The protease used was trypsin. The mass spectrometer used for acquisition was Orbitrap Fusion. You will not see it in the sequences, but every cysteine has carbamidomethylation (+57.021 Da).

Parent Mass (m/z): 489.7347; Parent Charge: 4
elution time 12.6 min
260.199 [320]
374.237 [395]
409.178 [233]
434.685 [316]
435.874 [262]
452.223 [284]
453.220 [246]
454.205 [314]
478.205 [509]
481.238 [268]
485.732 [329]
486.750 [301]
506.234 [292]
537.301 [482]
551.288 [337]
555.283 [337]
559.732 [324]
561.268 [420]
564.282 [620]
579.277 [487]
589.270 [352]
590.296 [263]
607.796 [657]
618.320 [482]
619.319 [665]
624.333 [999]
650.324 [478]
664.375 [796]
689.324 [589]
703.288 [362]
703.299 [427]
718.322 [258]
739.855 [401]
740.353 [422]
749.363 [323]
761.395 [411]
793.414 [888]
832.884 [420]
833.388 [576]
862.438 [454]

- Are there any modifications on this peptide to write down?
  Negative.

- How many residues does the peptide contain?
  16 residues long.

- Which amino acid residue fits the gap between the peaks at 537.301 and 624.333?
  Gap: 87.032 | Match: serine (S) | Residue mass: 87.032

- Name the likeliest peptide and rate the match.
  KYGETYSHQTHSYNIK
Conf.: 0.99
Alternative assignments: none found

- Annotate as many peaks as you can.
  624.333 = y5 | 607.796 = y10^2+ | 564.282 = y9^2+ | 689.324 = y11^2+ | 833.388 = y14^2+ M+1 | 579.277 = b5 | 537.301 = y4 | 862.438 = y7 | 740.353 = y12^2+ M+1 | 561.268 = b5-H2O | 832.884 = y14^2+ | 761.395 = y6 | 739.855 = y12^2+ | 374.237 = y3 | 589.270 = b10-H2O^2+ | 555.283 = y9-H2O^2+ | 260.199 = y2 | 454.205 = int SHQT | 486.750 = y8-H2O^2+